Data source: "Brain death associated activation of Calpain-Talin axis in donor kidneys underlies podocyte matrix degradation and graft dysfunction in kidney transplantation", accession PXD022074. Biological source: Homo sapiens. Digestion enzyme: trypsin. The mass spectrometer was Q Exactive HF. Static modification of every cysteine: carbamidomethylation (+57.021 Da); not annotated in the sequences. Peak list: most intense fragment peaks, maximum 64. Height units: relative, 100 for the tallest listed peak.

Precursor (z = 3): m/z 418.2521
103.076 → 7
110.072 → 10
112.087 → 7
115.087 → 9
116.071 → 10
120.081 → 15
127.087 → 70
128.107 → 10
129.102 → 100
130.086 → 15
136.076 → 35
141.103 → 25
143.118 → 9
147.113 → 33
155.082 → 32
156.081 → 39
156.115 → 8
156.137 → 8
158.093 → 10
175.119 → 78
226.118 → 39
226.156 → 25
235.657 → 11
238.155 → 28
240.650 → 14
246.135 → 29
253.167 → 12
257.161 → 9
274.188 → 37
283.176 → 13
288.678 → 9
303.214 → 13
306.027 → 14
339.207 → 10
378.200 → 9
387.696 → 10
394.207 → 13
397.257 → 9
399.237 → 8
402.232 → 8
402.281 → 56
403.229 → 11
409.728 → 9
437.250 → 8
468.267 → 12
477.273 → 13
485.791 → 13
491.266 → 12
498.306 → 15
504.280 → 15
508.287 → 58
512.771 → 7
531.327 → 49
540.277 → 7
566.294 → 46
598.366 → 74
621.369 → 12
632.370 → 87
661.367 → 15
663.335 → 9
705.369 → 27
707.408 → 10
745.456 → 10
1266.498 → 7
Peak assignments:
147.113 y1 +K
303.214 y2 +R
402.281 y3 +V
531.327 y4 +E
632.370 y5 +T
745.456 y6 +L
485.791 y8(2+) +PQ
598.366 y10(2+) +PK
155.082 b2 +GP
283.176 b3 +K
508.287 b5 +PQ
621.369 b6 +L
129.102 y1-18
130.086 y1-17
257.161 y4-18(2+)
477.273 y8-17(2+)
491.266 b5-17
246.135 b5-17(2+)
127.087 a2
226.118 int PQ
226.156 int PK
112.087 R-17 immonium
Interpretation: GPKPQLTEVRK (confidence 0.99)
Modifications: none
Molecular formula: C55H97N17O16
Calculated mass: 1251.7299 Da
Mass error: +3.6 ppm
Matched intensity: 54%